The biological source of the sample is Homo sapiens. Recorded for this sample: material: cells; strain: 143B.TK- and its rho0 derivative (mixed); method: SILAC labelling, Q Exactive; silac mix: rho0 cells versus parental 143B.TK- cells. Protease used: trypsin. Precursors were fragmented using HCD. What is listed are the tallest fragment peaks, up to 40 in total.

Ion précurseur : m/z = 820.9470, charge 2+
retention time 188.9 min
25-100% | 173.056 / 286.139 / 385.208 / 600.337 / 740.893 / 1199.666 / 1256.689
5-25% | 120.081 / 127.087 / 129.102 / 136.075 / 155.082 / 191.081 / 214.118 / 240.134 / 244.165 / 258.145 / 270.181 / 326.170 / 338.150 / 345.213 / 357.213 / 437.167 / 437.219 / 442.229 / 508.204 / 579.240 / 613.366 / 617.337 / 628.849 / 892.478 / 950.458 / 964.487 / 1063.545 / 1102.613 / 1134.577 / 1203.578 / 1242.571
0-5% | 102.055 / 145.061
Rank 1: (carb)-ELVGPPLAETVFTPK, near certain
PTMs: carbamylation on the N-terminus
Molecular formula: C76H121N17O23
Theoretical neutral mass: 1639.8821 Da
Explained intensity: 74%
Bonds covered: 8 of 14
Protein match: E3 SUMO-protein ligase RanBP2 (RANBP2, P49792)
Residues: 1384-1398
Taxon: Homo sapiens
Precursor neutral mass: 1639.879 Da
Fragment assignments: 102.055 [immonium E] | 120.081 [immonium F] | 127.087 [internal GP-CO] | 129.102 [y1-H2O] | 145.061 [a1] | 155.082 [internal GP] | 173.056 [b1] | 244.165 [y2] | 258.145 [a2] | 270.181 [internal LVG] | 286.139 [b2] | 345.213 [y3] | 357.213 [a3] | 385.208 [b3] | 442.229 [b4] | 600.337 [y11++] | 628.849 [y12++] | 892.478 [y8] | 1102.613 [y10] | 1199.666 [y11] | 1256.689 [y12]